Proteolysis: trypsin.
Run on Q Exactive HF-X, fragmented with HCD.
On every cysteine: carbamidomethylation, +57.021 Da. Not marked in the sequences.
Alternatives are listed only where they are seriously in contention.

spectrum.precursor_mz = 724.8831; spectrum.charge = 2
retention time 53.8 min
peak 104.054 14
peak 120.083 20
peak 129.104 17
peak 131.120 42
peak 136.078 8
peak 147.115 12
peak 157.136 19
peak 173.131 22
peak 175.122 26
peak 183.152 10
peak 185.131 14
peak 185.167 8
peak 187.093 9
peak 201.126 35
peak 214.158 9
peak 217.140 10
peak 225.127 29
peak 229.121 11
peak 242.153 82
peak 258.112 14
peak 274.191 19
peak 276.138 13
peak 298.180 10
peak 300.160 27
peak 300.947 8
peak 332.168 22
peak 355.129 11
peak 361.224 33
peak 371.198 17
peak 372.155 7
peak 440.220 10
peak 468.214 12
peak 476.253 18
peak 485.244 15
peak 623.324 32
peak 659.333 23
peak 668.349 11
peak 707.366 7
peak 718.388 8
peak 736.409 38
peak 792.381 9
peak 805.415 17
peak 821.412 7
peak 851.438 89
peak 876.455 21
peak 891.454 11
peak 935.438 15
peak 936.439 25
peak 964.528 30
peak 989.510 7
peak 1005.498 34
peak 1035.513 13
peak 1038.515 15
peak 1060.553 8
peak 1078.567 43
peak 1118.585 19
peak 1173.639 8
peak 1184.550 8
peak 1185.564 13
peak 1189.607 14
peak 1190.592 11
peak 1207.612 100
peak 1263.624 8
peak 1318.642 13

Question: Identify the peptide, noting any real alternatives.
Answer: IQENIDLFDSVR - 0.99

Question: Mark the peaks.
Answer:
* 175.122 = y1
* 274.191 = y2
* 361.224 = y3
* 476.253 = y4
* 623.324 = y5
* 736.409 = y6
* 851.438 = y7
* 964.528 = y8
* 1078.567 = y9
* 1207.612 = y10
* 242.153 = b2
* 371.198 = b3
* 485.244 = b4
* 1060.553 = y9-18
* 1189.607 = y10-18
* 1190.592 = y10-17
* 1318.642 = y11-17
* 659.333 = y11-18(2+)
* 225.127 = b2-17
* 468.214 = b4-17
* 214.158 = a2
* 229.121 = ID internal
* 258.112 = QE internal
* 372.155 = QEN internal
* 120.083 = F immonium
Probably mixed in: SLMIEASSIEDVR, charge 2, m/z 725.38; its peaks: b2 201.126, b3 332.168, y6 718.388, y7 805.415, y8 876.455, y9 1005.498, y10 1118.585